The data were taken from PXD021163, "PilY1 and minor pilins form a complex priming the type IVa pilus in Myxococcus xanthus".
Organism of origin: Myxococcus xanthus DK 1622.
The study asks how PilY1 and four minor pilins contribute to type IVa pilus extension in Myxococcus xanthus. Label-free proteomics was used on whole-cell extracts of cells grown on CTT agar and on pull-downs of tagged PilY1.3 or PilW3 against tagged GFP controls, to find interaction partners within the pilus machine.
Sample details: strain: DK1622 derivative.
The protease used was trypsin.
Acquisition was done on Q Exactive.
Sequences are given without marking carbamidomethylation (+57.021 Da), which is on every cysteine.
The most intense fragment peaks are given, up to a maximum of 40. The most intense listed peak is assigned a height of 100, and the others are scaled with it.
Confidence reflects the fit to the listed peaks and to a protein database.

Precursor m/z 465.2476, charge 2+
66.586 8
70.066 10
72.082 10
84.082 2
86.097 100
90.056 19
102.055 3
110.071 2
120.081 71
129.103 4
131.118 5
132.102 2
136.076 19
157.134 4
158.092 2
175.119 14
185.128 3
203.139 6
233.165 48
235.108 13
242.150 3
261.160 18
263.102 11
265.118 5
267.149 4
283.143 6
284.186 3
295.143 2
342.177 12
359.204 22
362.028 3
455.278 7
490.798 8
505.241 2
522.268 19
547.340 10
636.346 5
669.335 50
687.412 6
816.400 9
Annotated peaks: imm(P) at 70.066, imm(L/I) at 86.097, imm(F) at 120.081, imm(Y) at 136.076, y1-NH3 at 158.092, y1 at 175.119, a2 at 233.165, b2 at 261.160, int. FF-CO at 267.149, int. FF at 295.143, y3-NH3 at 342.177, y3 at 359.204, y4-NH3 at 505.241, y4 at 522.268, y5 at 669.335, y6 at 816.400
Match: LFFYPSR
Estimated probability: 99%
Formula: C47H64N10O10; Error: -0.0 ppm; Bond coverage: 5 of 6; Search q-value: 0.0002; Taxon: Myxococcus xanthus; Measured neutral mass: 928.481 Da; Residues whose order the peaks leave open: P5-S6